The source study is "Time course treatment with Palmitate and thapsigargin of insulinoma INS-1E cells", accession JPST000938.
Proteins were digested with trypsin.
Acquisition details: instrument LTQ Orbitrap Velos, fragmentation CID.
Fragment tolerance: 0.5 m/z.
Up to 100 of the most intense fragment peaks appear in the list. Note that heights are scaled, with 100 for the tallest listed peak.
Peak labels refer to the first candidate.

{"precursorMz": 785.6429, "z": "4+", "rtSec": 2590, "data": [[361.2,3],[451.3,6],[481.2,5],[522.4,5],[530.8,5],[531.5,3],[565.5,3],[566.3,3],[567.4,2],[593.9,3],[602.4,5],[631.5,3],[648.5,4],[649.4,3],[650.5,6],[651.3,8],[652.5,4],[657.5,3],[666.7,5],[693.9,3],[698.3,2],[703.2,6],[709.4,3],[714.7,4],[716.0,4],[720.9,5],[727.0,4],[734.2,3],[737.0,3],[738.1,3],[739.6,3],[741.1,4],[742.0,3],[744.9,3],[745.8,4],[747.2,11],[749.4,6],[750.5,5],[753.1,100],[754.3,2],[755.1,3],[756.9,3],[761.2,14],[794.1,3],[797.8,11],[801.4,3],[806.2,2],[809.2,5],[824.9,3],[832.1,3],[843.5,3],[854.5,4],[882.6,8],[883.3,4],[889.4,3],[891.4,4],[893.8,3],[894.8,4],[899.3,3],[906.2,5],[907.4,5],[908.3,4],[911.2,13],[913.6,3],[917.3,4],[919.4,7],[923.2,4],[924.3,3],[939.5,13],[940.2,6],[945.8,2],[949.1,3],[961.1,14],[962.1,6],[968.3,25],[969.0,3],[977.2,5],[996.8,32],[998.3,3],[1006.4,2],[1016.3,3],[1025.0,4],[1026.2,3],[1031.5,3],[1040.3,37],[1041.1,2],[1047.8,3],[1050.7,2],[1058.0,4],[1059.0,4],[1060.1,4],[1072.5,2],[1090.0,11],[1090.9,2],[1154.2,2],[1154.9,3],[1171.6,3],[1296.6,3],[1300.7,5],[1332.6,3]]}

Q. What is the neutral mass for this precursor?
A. 3138.542 Da, the result of (m/z minus 1.00728) times 4.

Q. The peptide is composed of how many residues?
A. Peptide length = 26 residues.

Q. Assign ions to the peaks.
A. 1040.3 y20 2+; 996.8 y19 2+; 968.3 y18 2+; 911.2 y16 2+; 797.8 y13 2+; 1090.0 y21 2+

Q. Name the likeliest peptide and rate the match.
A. (ac)-VEK(itraq8)EEVSGGGGGISEEEAAQYDRQIR - 0.99